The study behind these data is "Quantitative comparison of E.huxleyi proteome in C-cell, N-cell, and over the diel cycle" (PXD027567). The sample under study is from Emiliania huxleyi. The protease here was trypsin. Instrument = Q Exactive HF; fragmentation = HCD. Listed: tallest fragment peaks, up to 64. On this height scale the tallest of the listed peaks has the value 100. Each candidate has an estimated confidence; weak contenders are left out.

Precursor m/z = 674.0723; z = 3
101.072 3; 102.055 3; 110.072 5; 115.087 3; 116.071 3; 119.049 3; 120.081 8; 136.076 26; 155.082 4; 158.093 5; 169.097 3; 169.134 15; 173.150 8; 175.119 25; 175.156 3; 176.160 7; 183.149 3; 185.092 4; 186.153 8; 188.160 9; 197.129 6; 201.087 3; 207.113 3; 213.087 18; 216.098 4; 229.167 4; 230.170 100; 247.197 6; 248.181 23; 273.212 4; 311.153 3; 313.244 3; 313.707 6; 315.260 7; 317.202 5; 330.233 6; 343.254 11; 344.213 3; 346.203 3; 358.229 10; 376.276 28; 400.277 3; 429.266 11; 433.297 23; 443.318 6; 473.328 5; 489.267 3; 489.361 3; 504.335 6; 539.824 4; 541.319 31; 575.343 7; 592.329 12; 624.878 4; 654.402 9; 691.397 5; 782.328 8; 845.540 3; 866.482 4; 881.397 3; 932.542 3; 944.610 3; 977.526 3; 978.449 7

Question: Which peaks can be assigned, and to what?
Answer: cleaved tag = 230.170; Imm-Y = 136.076; y(1) = 175.119; b(3) = 592.329; b(2) = 429.266; b(1) = 358.229; a(1) = 330.233; b(4) = 691.397; y(1)-NH3 = 158.093; y(6) = 944.610; b(7) = 977.526; Imm-E = 102.055; y(5) = 845.540; Imm-Q = 101.072

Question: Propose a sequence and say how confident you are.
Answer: (tmt)-QAYVSQAVVAELK(tmt)R
Estimated confidence: very high